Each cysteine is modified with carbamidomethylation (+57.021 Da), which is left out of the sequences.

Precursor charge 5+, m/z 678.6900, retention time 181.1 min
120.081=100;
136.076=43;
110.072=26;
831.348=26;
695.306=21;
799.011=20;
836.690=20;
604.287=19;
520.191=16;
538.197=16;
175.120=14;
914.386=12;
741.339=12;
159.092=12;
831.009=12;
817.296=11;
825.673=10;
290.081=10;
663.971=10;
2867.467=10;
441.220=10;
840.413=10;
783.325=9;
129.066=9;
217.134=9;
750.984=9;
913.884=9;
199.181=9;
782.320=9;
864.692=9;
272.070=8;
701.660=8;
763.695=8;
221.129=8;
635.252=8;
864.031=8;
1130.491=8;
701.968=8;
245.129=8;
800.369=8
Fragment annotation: 110.072: H immonium, 120.081: F immonium, 136.076: Y immonium, 175.120: y(1), 217.134: internal-PF-28, 245.129: internal-PF, 272.070: b(2)-18, 290.081: b(2), 441.220: y(3), 520.191: b(4)-18, 538.197: b(4), 604.287: y(4), 635.252: b(5), 695.306: y(10)^2, 741.339: y(5), 782.320: b(6), 783.325: b(6)+i, 836.690: y(20)^3, 840.413: y(6), 913.884: y(14)^2, 914.386: y(14)^2+i, 1130.491: b(19)^2
Assignment: ECFTPFVNGSFFEHDGQPYCEVHYHER at M+1, possible; else ECFTPFVN(+0.98)GSFFEHDGQPYCEVHYHER, unlikely; else ECFTPFVNGSFFEHDGQ(+0.98)PYCEVHYHER, unlikely
Source protein: Paxillin (PXN, P49023)
Protein positions: 504-530
Species: Homo sapiens

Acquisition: In terms of species, the sample is from Homo sapiens. Recorded for this sample: material: cells; extract: HLA class I bound peptides (immunoprecipitation); fraction: SCX fraction 3. Fragmentation was carried out by HCD.